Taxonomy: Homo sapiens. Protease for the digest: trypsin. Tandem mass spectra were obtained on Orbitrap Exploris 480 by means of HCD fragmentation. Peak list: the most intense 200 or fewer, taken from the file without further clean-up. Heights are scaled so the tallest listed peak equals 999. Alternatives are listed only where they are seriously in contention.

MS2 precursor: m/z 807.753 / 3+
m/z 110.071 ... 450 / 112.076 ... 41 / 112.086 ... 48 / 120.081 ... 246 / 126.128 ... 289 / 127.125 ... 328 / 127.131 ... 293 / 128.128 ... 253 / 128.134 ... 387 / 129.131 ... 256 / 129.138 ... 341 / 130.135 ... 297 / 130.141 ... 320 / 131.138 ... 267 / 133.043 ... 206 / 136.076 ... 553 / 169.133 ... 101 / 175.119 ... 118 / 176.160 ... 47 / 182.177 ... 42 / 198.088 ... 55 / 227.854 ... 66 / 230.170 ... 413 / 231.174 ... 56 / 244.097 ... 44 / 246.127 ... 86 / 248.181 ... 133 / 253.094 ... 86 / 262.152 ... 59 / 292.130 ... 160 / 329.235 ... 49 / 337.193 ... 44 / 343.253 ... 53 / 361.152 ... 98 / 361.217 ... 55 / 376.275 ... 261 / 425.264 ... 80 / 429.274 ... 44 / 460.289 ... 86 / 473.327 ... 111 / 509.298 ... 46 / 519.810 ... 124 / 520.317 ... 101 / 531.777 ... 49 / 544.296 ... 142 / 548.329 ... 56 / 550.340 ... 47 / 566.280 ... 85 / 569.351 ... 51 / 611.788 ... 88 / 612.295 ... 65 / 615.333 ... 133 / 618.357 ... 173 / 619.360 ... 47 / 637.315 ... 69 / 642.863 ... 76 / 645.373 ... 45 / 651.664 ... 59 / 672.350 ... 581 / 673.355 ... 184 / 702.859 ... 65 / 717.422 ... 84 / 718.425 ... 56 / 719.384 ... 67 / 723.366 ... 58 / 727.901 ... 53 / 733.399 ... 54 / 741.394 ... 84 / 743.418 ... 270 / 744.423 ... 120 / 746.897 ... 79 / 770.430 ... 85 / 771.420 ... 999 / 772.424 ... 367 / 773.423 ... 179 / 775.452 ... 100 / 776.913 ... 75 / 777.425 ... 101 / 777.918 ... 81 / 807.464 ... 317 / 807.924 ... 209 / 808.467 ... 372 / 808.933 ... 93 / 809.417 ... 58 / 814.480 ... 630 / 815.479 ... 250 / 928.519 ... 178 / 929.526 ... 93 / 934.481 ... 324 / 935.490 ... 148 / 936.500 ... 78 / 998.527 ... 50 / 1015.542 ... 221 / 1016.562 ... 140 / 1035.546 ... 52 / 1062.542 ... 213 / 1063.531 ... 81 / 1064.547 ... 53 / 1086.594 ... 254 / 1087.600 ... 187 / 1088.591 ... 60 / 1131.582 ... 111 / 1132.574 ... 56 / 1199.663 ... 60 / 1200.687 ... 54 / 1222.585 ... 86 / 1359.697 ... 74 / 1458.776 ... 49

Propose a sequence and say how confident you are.
[+229.1629]-AQDAGVYQC[+57.0215]LASNPVGTVVSR (high, 99%)

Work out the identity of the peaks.
112.09 (Imm-R-17), 126.13 (reporter), 127.13 (reporter), 127.13 (reporter), 128.13 (reporter), 128.13 (reporter), 129.13 (reporter), 129.14 (reporter), 130.14 (reporter), 130.14 (reporter), 131.14 (reporter), 133.04 (Imm-C(cam)), 136.08 (Imm-Y), 175.12 (y1), 230.17 (intact tag), 231.17 (intact tag 13C), 262.15 (y2), 292.13 (internal YQ), 361.22 (y3), 429.27 (b2), 460.29 (y4), 544.30 (b3), 615.33 (b4), 618.36 (y6), 619.36 (y6 13C), 672.35 (b5), 673.36 (b5 13C), 717.42 (y7), 718.43 (y7 13C), 771.42 (b6), 772.42 (b6 13C), 773.42 (b6 13C2), 814.48 (y8), 815.48 (y8 13C), 928.52 (y9), 929.53 (y9 13C), 934.48 (b7), 935.49 (b7 13C), 936.50 (b7 13C2), 998.53 (y10-17), 1015.54 (y10), 1062.54 (b8), 1086.59 (y11), 1087.60 (y11 13C), 1199.66 (y12), 1222.59 (b9), 1359.70 (y13)

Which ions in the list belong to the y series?
y1, y2, y3, y4, y6, y7, y8, y9, y10, y11, y12 and y13.

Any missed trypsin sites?
No.